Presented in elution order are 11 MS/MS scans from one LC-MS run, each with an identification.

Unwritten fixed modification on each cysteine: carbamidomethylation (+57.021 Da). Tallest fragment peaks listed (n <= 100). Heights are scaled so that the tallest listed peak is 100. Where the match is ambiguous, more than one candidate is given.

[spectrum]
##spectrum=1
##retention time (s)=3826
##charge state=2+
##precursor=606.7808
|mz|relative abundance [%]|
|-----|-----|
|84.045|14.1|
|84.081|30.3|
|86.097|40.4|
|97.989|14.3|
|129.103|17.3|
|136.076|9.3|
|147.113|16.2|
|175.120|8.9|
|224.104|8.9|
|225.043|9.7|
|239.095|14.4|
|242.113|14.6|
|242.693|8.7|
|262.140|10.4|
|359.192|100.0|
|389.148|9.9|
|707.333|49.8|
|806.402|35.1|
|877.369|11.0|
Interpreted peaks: y1 +K 147.11, y2 +D 262.14, y3 +P 359.19, y6 +GYQ 707.33, y7 +V 806.40, y1-H2O 129.10, b3-H2O 242.11, b4-H2O 389.15, immonium Q-NH3 84.05, immonium K-NH3 84.08, immonium Y 136.08
First choice: GTTM[Oxidation]VGYQPDK
How sure: 0.99
Other possibilities: none in contention
Monoisotopic mass: 1211.5492 Da | Intensity explained: 73% | Cleavages seen: 5 of 10 | Residues whose order the peaks leave open: G1-M4, G6-Q8

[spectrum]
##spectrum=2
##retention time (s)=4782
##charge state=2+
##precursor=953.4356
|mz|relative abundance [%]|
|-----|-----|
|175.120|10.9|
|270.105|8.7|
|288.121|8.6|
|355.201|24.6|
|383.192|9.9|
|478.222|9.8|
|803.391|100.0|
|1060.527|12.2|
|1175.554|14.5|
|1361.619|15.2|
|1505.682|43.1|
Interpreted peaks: y1 +R 175.12, y4 +SSE 478.22, y7 +PVE 803.39, y10 +GSL 1060.53, y11 +D 1175.55, y13 +GE 1361.62, y15 +GS 1505.68, b3 +ETG 288.12, b3-H2O 270.11, b4-H2O 383.19, int(GSLP) 355.20
First choice: ETGIGSGEDGSLPVESSER
How sure: 0.90
Other possibilities: none in contention
Monoisotopic mass: 1904.8599 Da | Intensity explained: 100% | Cleavages seen: 8 of 18 | Residues whose order the peaks leave open: E1-G3, G5-S6, G7-E8, G10-L12, P13-E15, S16-E18

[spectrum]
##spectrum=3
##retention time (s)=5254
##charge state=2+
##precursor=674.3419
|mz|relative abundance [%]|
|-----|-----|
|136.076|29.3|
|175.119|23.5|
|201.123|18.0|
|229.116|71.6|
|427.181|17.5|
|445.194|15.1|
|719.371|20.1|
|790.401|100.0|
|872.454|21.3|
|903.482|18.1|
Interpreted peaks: y1 +R 175.12, y6 719.37, y7 +A 790.40, y8 +I 903.48, b2 +ID 229.12, b4 +ES 445.19, b4-H2O 427.18, a2 201.12
First choice: IDESIASQLSER
How sure: 0.90
Other possibilities: none in contention
Monoisotopic mass: 1346.6678 Da | Intensity explained: 85% | Cleavages seen: 5 of 11 | Residues whose order the peaks leave open: I1-D2, E3-S4, S7-E11

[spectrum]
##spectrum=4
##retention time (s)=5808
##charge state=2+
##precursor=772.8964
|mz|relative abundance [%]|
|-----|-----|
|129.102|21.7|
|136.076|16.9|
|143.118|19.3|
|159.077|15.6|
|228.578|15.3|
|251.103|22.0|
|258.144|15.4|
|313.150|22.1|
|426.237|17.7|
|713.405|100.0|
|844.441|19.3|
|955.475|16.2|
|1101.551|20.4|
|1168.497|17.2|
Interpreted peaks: y6 713.41, y7 +M 844.44, y9 +EQ 1101.55, b2 +SA 159.08, y1-H2O 129.10, y2-NH3 258.14, y8-NH3 955.48, b4-H2O 313.15, b5-H2O 426.24
First choice: SAATIEQMPPMLQK
How sure: 0.90
Other possibilities: none in contention
Monoisotopic mass: 1543.7738 Da | Intensity explained: 73% | Cleavages seen: 4 of 13 | Residues whose order the peaks leave open: S1-A2, A3-I5, E6-Q7, P9-K14

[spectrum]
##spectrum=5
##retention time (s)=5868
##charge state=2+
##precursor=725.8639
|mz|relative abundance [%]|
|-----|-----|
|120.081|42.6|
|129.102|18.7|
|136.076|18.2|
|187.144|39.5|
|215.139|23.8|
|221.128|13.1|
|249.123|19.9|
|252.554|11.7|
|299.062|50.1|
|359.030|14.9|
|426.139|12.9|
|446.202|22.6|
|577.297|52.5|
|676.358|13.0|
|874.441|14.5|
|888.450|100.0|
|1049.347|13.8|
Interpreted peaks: y5 577.30, y6 +V 676.36, y8 +PD 888.45, b2 +FT 249.12, b8 874.44, y1-H2O 129.10, b4-H2O 446.20, a2 221.13, immonium F 120.08
First choice: FTNTVPDVPFDAK
How sure: 0.90
Other possibilities: none in contention
Monoisotopic mass: 1449.7140 Da | Intensity explained: 62% | Cleavages seen: 4 of 12 | Residues whose order the peaks leave open: F1-T2, N3-V5, P6-D7, P9-K13

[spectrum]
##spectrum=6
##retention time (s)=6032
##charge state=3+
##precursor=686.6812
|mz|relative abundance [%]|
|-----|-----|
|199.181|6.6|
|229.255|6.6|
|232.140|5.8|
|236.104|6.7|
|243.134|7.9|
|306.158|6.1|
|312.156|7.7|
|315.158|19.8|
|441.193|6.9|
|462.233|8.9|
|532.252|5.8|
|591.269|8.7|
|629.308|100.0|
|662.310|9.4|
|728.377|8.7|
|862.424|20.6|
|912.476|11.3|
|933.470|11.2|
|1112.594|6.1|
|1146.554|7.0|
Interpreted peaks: y2 +MR 306.16, y4 +PE 532.25, y5 +P 629.31, y5^2+ 315.16, y6 +V 728.38, y10 1146.55, b8 912.48, b17-H2O^2+ 933.47, int(IE) 243.13
First choice: NQKVIEEAPSSFVPPEMR
How sure: 0.90
Other possibilities: none in contention
Monoisotopic mass: 2057.0252 Da | Intensity explained: 65% | Cleavages seen: 5 of 17 | Residues whose order the peaks leave open: N1-A8, P9-F12, P15-E16, M17-R18

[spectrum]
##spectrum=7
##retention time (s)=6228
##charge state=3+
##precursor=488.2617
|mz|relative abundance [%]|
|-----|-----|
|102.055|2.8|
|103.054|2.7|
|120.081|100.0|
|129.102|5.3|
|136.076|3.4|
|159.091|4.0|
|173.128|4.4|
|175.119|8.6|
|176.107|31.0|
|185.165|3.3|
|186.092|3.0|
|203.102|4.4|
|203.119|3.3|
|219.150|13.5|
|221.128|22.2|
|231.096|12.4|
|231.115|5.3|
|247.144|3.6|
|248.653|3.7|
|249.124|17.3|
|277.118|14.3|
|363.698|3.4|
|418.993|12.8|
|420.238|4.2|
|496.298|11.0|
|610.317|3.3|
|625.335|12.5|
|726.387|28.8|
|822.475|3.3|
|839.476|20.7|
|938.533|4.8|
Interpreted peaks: y1 +R 175.12, y4 +HAL 496.30, y4^2+ 248.65, y5 +E 625.34, y6 +T 726.39, y6^2+ 363.70, y7 +L 839.48, y7^2+ 420.24, y8 +V 938.53, b2 +FT 249.12, b2-H2O 231.12, a2 221.13, int(TE-CO) 203.10, int(FV-CO) 219.15, int(TE) 231.10, int(FV) 247.14, int(EF) 277.12, immonium E 102.06, immonium F 120.08
First choice: FTEFVLTEHALR
How sure: 0.99
Other possibilities: none in contention
Monoisotopic mass: 1461.7616 Da | Intensity explained: 79% | Cleavages seen: 7 of 11 | Residues whose order the peaks leave open: F1-T2, E3-F4, H9-L11

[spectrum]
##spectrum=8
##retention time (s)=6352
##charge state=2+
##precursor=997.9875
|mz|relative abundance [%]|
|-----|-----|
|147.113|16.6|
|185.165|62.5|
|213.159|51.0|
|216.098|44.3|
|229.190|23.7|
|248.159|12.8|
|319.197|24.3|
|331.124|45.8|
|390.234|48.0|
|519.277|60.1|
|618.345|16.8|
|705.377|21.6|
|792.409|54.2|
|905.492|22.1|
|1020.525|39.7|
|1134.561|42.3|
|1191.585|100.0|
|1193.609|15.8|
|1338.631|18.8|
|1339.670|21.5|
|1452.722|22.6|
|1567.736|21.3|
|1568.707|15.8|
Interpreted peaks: y1 +K 147.11, y2 +T 248.16, y3 +A 319.20, y4 +A 390.23, y5 +E 519.28, y6 +V 618.35, y7 +S 705.38, y8 +S 792.41, y9 +L 905.49, y10 +D 1020.53, y11 +N 1134.56, y12 +G 1191.59, b2 +LV 213.16, a2 185.17, int(SQ) 216.10, int(SQD) 331.12
First choice: LVSQDNFGNDLSSVEAATK
How sure: 0.99
Other possibilities: none in contention
Monoisotopic mass: 1993.9593 Da | Intensity explained: 83% | Cleavages seen: 13 of 18 | Residues whose order the peaks leave open: L1-V2, S3-F7

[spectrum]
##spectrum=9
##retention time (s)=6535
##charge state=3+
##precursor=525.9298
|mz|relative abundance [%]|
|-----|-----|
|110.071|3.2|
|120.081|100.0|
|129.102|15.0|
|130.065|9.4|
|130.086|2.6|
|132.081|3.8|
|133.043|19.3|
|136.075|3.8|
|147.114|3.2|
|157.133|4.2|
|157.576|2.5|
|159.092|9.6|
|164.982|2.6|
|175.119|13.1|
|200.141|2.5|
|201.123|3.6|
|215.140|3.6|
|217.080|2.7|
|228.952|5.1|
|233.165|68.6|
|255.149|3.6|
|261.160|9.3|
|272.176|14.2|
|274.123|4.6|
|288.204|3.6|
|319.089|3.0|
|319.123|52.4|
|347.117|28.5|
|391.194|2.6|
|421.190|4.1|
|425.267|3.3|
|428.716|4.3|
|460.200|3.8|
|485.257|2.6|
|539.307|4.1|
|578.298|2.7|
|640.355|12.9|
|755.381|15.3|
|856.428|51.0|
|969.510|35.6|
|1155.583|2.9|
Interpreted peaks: y1 +R 175.12, y2 +I 288.20, y3 +H 425.27, y4 +N 539.31, y5 +T 640.36, y6 +D 755.38, y7 +T 856.43, y7^2+ 428.72, y8 +L 969.51, y8^2+ 485.26, y9 +W 1155.58, y9^2+ 578.30, b2 +FI 261.16, b3 +C 421.19, a2 233.17, int(LT) 215.14, int(TD) 217.08, int(IC) 274.12, int(CW-CO) 319.12, int(CW) 347.12, int(ICW) 460.20, immonium H 110.07, immonium F 120.08, immonium C(cam) 133.04, immonium W 159.09
First choice: FICWLTDTNHIR
How sure: 0.99
Other possibilities: none in contention
Monoisotopic mass: 1574.7664 Da | Intensity explained: 85% | Cleavages seen: 10 of 11 | Residues whose order the peaks leave open: F1-I2

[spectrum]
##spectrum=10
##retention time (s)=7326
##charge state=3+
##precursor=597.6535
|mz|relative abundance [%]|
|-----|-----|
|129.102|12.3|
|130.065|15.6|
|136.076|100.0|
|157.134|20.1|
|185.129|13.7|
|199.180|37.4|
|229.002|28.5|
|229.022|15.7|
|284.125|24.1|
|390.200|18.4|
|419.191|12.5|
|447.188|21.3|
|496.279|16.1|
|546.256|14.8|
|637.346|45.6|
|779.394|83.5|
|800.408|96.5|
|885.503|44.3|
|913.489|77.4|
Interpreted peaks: y4 496.28, y7 +PAD 779.39, y7^2+ 390.20, b5 637.35, b6 +Y 800.41, b7 +L 913.49, y1-H2O 129.10, a7 885.50, int(PAD) 284.13, int(PADY) 447.19, int(PADYV) 546.26, immonium Y 136.08
First choice: RYIFGYLVPADYVSK
How sure: 0.90
Other possibilities: none in contention
Monoisotopic mass: 1789.9403 Da | Intensity explained: 79% | Cleavages seen: 5 of 14 | Residues whose order the peaks leave open: R1-G5, P9-D11, Y12-K15

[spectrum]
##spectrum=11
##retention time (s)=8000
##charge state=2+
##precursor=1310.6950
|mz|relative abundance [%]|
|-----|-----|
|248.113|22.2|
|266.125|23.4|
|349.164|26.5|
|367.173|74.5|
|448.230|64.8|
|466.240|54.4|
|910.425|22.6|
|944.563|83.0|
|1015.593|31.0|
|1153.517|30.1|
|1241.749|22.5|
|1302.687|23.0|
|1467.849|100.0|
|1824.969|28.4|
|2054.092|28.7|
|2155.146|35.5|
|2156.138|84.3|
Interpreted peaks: y8 944.56, y9 +A 1015.59, y11 +LL 1241.75, y13 +PE 1467.85, y16 +NNE 1824.97, y18 +TQ 2054.09, y19 +T 2155.15, b3 +GAH 266.13, b4 +T 367.17, b5 +V 466.24, b9 910.43, b11 +NE 1153.52, b3-H2O 248.11, b4-H2O 349.16, b5-H2O 448.23, y19 isotope 2156.14
First choice: GAHTVTTQNNEPELLAPLRFEIVA
How sure: 0.90
Other possibilities: none in contention
Monoisotopic mass: 2619.3657 Da | Intensity explained: 97% | Cleavages seen: 10 of 23 | Residues whose order the peaks leave open: G1-H3, T7-Q8, N10-E11, P12-E13, P17-A24

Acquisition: In terms of species, the sample is from Caenorhabditis elegans. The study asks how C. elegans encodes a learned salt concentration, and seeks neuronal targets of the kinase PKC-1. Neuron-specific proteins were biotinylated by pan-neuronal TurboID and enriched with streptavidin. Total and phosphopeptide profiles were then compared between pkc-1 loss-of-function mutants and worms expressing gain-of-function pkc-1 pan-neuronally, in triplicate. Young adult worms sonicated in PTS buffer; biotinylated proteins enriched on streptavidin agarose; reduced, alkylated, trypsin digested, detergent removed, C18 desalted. Experimental condition: material: whole animals, neuronal proteins labelled by TurboID; genotype: pan-neuronal pkc-1(A160E) gain of function; pan-neuronal TurboID; time: young adult; extract: streptavidin-enriched proteins, total peptides. enzyme=trypsin. The mass spectrometer used was Q Exactive HF, with HCD as the fragmentation method.